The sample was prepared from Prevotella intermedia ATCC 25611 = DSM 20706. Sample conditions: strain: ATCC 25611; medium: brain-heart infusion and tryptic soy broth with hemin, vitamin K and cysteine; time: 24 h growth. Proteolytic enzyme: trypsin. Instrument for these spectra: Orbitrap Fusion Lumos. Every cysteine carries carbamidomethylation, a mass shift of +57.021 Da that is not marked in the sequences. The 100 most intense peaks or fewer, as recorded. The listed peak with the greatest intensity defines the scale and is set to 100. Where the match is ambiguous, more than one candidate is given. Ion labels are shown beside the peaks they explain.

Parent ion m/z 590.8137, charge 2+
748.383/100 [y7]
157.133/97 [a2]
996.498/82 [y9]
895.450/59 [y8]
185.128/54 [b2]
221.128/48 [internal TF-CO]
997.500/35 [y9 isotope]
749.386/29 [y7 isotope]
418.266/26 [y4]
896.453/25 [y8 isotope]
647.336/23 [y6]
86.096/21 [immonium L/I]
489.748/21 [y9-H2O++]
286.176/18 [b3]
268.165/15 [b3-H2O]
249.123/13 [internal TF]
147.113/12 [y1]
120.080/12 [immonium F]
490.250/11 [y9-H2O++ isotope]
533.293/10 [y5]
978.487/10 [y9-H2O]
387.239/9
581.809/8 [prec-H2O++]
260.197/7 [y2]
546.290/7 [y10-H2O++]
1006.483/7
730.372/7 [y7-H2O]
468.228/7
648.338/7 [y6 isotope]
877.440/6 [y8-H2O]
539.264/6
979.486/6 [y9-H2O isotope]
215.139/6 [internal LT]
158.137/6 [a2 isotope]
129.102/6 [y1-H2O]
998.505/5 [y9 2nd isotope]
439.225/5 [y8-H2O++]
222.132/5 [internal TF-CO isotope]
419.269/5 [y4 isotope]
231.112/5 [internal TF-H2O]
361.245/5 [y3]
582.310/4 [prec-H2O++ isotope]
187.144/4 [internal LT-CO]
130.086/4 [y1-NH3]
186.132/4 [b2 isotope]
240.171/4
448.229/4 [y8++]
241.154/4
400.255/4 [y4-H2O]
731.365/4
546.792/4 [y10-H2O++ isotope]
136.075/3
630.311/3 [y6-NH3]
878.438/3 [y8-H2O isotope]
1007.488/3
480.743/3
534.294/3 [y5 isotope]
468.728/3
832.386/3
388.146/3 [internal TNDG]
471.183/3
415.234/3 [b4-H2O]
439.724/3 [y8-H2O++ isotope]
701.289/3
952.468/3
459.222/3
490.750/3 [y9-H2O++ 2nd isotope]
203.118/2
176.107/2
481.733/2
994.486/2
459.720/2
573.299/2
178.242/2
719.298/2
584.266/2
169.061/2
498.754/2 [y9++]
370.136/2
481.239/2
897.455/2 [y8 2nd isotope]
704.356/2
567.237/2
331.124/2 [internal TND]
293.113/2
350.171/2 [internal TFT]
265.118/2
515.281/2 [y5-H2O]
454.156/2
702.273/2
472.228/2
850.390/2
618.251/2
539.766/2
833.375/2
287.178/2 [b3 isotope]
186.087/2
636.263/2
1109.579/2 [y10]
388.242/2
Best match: ALTFTNDGTLK (almost certain)
Modified residues: none
Calculated mass: 1179.6136 Da
Precursor mass error: -0.6 ppm
Cleavages seen: 10 of 10
Neutral mass: 1179.613 Da
Residues whose order the peaks leave open: none